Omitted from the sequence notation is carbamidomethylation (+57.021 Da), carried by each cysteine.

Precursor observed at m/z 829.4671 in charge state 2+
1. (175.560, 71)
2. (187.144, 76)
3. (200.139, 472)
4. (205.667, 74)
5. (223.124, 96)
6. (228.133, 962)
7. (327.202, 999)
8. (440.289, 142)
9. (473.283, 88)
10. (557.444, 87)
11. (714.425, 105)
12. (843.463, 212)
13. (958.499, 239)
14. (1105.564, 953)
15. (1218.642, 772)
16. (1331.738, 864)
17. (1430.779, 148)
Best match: NLVLIFDEIQAGLGR
Confidence in the match: almost certain
Monoisotopic mass: 1656.9199 Da | Taxon: Nitrososphaera viennensis | Observed mass: 1656.920 Da
Peak annotations: [(200.139, "a2"), (228.133, "b2"), (327.202, "b3"), (440.289, "b4"), (473.283, "y5"), (714.425, "y7"), (843.463, "y8"), (958.499, "y9"), (1105.564, "y10"), (1218.642, "y11"), (1331.738, "y12"), (1430.779, "y13")]

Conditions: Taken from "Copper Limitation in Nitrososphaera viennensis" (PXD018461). The sample comes from Nitrososphaera viennensis EN76. The peptides come from proteins digested with trypsin. The mass spectrometer was Q Exactive Plus. Where isotope peaks gave a fragment's charge, it was converted to its singly charged m/z.